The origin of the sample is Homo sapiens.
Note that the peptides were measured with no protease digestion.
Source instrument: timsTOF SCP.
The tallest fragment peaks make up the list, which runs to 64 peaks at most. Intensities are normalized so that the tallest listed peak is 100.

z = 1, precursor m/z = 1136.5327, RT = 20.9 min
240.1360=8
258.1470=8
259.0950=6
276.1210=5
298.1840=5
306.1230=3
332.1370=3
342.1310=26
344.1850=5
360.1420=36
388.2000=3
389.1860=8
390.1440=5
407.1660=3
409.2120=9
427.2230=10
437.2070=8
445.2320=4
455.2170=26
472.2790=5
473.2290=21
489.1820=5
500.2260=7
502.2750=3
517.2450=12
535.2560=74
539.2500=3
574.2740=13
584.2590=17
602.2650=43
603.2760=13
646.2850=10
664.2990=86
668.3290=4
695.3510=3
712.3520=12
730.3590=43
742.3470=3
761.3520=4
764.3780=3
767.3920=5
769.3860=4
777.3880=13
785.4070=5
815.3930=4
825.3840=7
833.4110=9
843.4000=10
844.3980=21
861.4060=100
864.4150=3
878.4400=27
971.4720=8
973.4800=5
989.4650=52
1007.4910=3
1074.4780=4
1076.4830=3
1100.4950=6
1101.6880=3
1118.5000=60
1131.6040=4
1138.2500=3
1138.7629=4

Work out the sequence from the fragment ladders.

The precursor appears at m/z 1136.5327 with charge 1+; its neutral mass is 1135.525 Da.

y series | from C-terminus | start H2O + H+ (19.018):
y2 276.1210: +257.1032 = a gap, perhaps A + W, or E + Q
y3 407.1660: +131.0450 = M
y4 535.2560: +128.0900 = K
y5 664.2990: +129.0430 = E
y6 777.3880: +113.0890 = L/I
y7 878.4400: +101.0520 = T
y8 1007.4910: +129.0510 = E
From the last y ion to the intact peptide (MH+): 129.04 = E

Reading from the N-terminal end, the b series starts at a proton (1.007):
b2 259.0950: +258.0877 = a mass that would fit E + E
b3 360.1420: +101.0470 = T
b4 473.2290: +113.0870 = L/I
b5 602.2650: +129.0360 = E
b6 730.3590: +128.0940 = K
b7 861.4060: +131.0470 = M
b8 989.4650: +128.0590 = Q
What is left from the last b ion to MH+ less water: 129.06 = E

So the match is EETIEKMQE, and its mass works out to 1135.507 Da. Telling L from I takes more than these masses.

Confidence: near certain
Peak annotations: internal EK-H2O (240.1360); internal EK (258.1470); b2 (259.0950); y2 (276.1210); internal ETI (344.1850); b3 (360.1420); internal KMQ (388.2000); internal EKM (389.1860); y3 (407.1660); a4 (445.2320); b4-H2O (455.2170); internal TIEK (472.2790); b4 (473.2290); internal IEKM (502.2750); y4-H2O (517.2450); y4 (535.2560); a5 (574.2740); b5-H2O (584.2590); b5 (602.2650); b5 M+1 (603.2760); y5-H2O (646.2850); y5 (664.2990); b6-H2O (712.3520); b6 (730.3590); y6 (777.3880); a7 (833.4110); b7-H2O (843.4000); b7-NH3 (844.3980); b7 (861.4060); y7 (878.4400); b8-H2O (971.4720); b8 (989.4650); y8 (1007.4910); prec-H2O (1118.5000)